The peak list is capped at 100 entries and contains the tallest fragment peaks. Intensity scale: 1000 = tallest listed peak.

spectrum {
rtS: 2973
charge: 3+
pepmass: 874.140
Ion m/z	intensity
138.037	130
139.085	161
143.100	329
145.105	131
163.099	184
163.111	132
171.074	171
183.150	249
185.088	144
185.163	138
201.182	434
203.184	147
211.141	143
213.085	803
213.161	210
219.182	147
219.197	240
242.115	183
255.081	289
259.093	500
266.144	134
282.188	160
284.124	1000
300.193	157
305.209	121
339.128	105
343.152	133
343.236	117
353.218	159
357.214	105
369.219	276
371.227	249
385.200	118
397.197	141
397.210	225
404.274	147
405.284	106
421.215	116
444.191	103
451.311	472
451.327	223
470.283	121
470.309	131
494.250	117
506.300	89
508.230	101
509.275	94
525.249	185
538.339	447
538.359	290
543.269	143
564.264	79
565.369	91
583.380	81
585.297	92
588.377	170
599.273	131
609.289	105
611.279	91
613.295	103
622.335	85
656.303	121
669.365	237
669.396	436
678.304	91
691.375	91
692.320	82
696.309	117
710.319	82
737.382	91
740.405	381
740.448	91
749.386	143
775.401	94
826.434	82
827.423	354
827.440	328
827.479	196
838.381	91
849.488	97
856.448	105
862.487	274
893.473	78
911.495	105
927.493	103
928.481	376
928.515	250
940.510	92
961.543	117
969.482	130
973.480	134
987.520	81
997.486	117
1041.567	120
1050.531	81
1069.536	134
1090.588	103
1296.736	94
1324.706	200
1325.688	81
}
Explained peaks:
451.311 → y1
669.396 → y3
538.359 → y2
928.515 → y6
213.161 → b2
1324.706 → y10
300.193 → b3
185.163 → a2
911.495 → y6-NH3
565.369 → b6-H2O
583.380 → b6
Best match: VISLGIGDTTEPIPDAITSAMSK[iTRAQ8plex]
Assignment confidence: high
Alternatives: nothing close
Modified residues: an iTRAQ 8-plex tag on K23 | Share of listed intensity explained: 14% | Bonds covered: 8 of 22 | Measured neutral mass: 2619.398 Da

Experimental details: Sample: Arachis hypogaea. Sample details: run type: fraction series; material: shell; extract: high-pH reversed-phase peptide fraction; itraq channels: mixed treatment conditions. Digestion enzyme: trypsin. Tandem mass spectra were obtained on TripleTOF 5600.